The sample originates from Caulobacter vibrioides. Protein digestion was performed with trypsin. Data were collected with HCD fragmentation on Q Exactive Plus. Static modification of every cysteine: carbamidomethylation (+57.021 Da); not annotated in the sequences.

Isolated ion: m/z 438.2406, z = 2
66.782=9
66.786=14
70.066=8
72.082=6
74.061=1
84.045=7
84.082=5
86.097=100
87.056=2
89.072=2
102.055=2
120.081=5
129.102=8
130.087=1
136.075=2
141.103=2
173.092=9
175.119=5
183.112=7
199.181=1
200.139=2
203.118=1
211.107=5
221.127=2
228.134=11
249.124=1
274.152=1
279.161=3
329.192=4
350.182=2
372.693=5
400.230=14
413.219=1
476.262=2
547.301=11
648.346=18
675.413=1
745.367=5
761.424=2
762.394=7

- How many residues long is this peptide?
  8 residues in total.

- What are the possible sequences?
  LNTFARPG
Certainty: 99%

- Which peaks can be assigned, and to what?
  y(2) +PG: 173.092
y(3) +R: 329.192
y(4) +A: 400.230
y(5) +F: 547.301
y(5)^2+: 274.152
y(6) +T: 648.346
y(7) +N: 762.394
b(2) +LN: 228.134
y(7)-NH3: 745.367
y(7)-H2O^2+: 372.693
b(2)-NH3: 211.107
a(2): 200.139
int TF-CO: 221.127
int TF: 249.124
int TFAR: 476.262
imm P: 70.066
imm T: 74.061
imm L/I: 86.097
imm N: 87.056
imm F: 120.081